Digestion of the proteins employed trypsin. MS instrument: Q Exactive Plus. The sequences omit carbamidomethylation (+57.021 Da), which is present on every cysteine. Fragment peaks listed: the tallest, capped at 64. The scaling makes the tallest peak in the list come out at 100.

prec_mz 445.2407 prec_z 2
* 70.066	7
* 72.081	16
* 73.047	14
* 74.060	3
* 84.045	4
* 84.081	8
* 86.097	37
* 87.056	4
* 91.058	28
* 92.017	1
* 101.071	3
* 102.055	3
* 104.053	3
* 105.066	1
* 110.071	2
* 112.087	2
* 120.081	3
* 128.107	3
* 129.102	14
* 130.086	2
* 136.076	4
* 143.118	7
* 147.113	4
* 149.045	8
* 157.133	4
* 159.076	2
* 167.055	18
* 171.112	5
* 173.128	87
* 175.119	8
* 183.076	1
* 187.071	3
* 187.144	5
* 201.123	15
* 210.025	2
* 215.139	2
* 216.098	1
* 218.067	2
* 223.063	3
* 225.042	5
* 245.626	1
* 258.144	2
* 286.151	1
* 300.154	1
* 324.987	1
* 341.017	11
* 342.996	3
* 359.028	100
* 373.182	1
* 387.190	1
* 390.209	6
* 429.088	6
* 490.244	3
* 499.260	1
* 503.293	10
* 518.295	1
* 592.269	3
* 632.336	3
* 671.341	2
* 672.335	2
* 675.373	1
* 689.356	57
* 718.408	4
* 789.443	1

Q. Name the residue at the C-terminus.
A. It is arginine (R).

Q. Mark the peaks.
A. 84.045 -> imm(E-H2O); 86.097 -> imm(L/I); 101.071 -> imm(Q); 102.055 -> imm(E); 112.087 -> imm(R-NH3); 143.118 -> int(IG-CO); 159.076 -> int(GE-CO); 171.112 -> int(IG); 173.128 -> a2; 175.119 -> y1; 187.071 -> int(GE); 201.123 -> b2; 216.098 -> int(SQ); 258.144 -> b3; 286.151 -> y2-NH3; 300.154 -> int(IGE); 373.182 -> y3-NH3; 387.190 -> b4; 390.209 -> y3; 503.293 -> y4; 632.336 -> y5; 671.341 -> y6-H2O; 672.335 -> y6-NH3; 689.356 -> y6

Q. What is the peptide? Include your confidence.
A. SIGELSQR [99%]

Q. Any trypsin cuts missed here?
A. No missed sites.